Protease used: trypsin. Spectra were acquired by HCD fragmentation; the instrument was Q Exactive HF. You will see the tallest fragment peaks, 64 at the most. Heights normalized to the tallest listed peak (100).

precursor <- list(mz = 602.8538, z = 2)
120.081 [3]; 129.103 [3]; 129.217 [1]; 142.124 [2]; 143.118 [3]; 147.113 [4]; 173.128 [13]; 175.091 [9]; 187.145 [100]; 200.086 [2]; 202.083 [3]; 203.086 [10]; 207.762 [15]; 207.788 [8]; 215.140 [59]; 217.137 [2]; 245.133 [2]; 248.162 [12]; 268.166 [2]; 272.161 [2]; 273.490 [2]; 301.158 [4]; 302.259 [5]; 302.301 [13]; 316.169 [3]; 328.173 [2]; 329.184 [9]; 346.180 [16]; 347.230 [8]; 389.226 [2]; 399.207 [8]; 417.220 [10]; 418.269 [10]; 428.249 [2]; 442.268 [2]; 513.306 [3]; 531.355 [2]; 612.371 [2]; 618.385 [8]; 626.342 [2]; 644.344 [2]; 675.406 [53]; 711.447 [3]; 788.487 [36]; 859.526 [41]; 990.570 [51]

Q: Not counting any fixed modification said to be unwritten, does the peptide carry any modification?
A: None.

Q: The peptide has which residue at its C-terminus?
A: Residue: lysine (K).

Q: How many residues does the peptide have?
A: A total of 12 residues.

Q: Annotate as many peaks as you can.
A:
ion	m/z
y1 +K	147.11
y2 +T	248.16
y3 +V	347.23
y4 +A	418.27
y5 +L	531.36
y6 +S	618.39
y7 +G	675.41
y8 +L	788.49
y9 +A	859.53
y10 +M	990.57
b2 +TL	215.14
b3 +M	346.18
b4 +A	417.22
y1-H2O	129.10
b3-H2O	328.17
b4-H2O	399.21
a2	187.15
a4	389.23
internal-MA-CO	175.09
internal-MA	203.09
internal-LM-CO	217.14
internal-LM	245.13
internal-SLA	272.16
internal-LMA	316.17
internal-ALGS	329.18

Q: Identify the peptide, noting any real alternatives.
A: TLMALGSLAVTK
Posterior probability: 99%

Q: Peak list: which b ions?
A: b2, b3 and b4.